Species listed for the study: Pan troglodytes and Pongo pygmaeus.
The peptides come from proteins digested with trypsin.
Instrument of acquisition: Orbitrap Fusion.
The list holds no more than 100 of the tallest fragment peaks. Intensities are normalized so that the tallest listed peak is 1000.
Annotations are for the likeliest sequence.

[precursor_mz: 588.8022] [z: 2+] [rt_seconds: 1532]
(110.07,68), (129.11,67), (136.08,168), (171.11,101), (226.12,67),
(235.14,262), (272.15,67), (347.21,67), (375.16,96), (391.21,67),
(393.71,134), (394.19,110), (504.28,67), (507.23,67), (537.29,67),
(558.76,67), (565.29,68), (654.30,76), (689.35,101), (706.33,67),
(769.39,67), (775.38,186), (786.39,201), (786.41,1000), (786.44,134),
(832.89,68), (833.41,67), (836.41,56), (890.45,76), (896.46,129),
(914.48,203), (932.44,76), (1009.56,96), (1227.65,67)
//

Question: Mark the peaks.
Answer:
786.41: b7
235.14: a2
914.48: y8
136.08: imm(Y)
393.71: y7(2+)
896.46: y8-H2O
689.35: y6
226.12: internal QP
504.28: y4
769.39: b7-NH3

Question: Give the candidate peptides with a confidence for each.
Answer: VYQPGQITDR
Confidence: near certain

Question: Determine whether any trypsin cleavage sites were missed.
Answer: It has none.

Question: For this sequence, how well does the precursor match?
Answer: Taking 588.8040 as the calculated m/z, the error equals -3.1 ppm.

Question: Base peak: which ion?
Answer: m/z 786.41 is identified as b7, representing the first 7 residues (VYQPGQI), charge 1+.